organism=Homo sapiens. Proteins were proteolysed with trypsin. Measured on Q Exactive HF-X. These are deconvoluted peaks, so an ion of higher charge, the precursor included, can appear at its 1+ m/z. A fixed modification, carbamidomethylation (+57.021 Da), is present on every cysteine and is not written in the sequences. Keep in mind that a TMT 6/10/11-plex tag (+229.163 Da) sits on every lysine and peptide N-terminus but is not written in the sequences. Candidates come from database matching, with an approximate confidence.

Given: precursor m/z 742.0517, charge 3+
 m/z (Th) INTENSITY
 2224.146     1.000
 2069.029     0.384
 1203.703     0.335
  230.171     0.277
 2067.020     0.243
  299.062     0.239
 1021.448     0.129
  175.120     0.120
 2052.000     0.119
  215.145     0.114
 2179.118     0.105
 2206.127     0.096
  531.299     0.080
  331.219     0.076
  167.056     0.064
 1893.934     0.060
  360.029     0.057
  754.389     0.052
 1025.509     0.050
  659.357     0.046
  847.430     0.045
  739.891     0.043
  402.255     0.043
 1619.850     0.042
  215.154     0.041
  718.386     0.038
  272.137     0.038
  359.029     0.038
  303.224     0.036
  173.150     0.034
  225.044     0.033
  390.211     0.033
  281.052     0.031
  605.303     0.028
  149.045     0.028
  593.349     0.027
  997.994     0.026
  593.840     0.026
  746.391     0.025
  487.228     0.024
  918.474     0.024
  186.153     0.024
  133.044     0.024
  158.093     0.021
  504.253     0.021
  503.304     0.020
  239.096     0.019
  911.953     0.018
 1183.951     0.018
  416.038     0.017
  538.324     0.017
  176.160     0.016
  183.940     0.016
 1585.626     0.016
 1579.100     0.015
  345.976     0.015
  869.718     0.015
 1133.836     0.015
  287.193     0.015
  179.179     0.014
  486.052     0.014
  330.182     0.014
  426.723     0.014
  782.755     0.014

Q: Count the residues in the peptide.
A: Residues: 15.

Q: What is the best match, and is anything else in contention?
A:
1. TAEQSCDQKLTNTNR	0.99

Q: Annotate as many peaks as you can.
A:
133.044: imm C(cam)
158.093: y1-17
175.120: y1
230.171: whole tag
272.137: y2-17
303.224: a1
331.219: b1
390.211: y3
402.255: b2
487.228: y4-17
503.304: a3
504.253: y4
531.299: b3
538.324: y7^2
593.349: y8-18^2
593.840: y8-17^2
605.303: y5
659.357: b4
718.386: y6
739.891: y10^2
746.391: b5
847.430: y12^2
911.953: y13^2
1021.448: b7
1203.703: y8
1619.850: b10
1893.934: y14
2224.146: precursor

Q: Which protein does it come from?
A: E3 ubiquitin-protein ligase UHRF1 (UHRF1, Q96T88), residues 492 to 506.

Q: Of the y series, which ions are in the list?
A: y1, y3, y4, y5, y6, y7, y8, y10, y12, y13 and y14.

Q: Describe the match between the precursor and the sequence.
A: The expected m/z is 742.0513, making the error +0.6 ppm.